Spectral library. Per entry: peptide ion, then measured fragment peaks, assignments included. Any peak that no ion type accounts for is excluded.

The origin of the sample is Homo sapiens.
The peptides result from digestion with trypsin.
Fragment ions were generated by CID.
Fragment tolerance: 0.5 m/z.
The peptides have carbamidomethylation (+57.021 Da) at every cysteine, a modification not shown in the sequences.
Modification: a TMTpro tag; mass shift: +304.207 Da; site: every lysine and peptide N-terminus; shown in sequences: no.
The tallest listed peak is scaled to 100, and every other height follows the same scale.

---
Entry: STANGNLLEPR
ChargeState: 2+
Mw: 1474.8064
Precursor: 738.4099
Mz: [255.14, 272.21, 392.22, 564.28, 678.43, 707.36, 717.34, 724.34, 849.45, 912.49, 962.50, 1075.54, 1204.67]
i: [16, 100, 19, 17, 26, 27, 19, 13, 17, 13, 14, 18, 62]
annotation: ["y2-NH3", "y2", "b1", "b3", "b4", "a5", "b5-H2O", "y6-NH3", "b6", "y8", "b7", "b8", "b9"]
Estimated probability: 0.99